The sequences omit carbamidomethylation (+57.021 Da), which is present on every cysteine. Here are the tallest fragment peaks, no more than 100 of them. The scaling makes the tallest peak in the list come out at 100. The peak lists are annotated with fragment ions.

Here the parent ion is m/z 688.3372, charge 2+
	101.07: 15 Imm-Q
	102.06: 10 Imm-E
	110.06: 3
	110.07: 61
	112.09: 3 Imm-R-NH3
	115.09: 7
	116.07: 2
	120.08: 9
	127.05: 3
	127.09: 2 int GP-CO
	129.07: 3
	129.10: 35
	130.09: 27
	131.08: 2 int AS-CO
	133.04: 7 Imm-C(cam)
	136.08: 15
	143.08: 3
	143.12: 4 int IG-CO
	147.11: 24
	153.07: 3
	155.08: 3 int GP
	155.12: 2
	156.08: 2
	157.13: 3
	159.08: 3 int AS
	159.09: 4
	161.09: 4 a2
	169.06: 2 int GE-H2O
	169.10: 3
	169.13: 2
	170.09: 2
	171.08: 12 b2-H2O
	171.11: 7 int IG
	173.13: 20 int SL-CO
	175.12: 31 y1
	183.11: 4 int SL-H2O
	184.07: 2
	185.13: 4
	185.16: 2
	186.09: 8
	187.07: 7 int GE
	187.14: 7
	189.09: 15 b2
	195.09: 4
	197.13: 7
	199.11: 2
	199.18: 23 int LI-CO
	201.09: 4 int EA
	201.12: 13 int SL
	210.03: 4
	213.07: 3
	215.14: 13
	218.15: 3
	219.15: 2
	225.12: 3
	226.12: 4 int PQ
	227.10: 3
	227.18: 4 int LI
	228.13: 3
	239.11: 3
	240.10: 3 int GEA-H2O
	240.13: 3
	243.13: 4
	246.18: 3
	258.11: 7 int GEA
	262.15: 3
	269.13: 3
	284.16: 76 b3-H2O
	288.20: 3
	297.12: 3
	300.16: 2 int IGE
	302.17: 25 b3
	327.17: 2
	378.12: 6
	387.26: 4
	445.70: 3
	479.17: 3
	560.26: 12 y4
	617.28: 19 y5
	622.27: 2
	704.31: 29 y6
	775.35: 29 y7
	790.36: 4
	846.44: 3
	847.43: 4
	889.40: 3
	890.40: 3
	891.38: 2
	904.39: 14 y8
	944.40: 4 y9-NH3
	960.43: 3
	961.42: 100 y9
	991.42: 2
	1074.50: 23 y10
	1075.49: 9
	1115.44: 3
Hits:
#1 TSLIGEASGPQCR: confident, 99%
Modified residues: only the fixed ones
Elemental formula: C55H94N18O21S
Mass error: +2.7 ppm
Backbone bonds with an ion: 9 of 12
Taxon: Phaeocystis antarctica
Precursor neutral mass: 1374.660 Da
Stretches of unproven order: T1-S2, P10-C12

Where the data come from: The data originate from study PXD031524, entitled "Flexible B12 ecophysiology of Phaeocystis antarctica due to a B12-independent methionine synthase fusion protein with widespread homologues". Organism of origin: Phaeocystis antarctica. Digestion: trypsin. MS instrument: Q Exactive.